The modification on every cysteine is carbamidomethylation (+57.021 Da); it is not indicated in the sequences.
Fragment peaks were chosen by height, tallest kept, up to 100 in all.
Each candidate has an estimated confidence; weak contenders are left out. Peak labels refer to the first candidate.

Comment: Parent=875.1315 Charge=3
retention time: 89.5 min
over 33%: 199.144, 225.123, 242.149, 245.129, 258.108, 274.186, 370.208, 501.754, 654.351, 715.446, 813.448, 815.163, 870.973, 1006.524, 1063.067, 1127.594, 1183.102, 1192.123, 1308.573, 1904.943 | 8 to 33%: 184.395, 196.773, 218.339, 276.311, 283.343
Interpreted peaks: 225.123 (b2-NH3) | 242.149 (b2) | 258.108 (internal-QE) | 370.208 (b3) | 715.446 (y6) | 813.448 (y14++) | 1006.524 (y18++) | 1063.067 (y19++) | 1127.594 (y20++) | 1183.102 (y21-NH3++)
Interpretation: IQQEIANSNPLVSDRQDLSVLQR (high)
Modified residues: none
Cleavages seen: 6 of 22
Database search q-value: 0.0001
Observed mass: 2622.373 Da
Order not fixed by the main ion series: I1-Q2, A6-N9, P10-D17, L18-R23

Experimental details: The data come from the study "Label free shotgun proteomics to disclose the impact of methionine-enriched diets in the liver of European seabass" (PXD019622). Material from Dicentrarchus labrax was analysed. Conditions of this sample: material: liver; time: 85 days of feeding. The protein sample was treated with trypsin for digestion. Recorded on Q Exactive.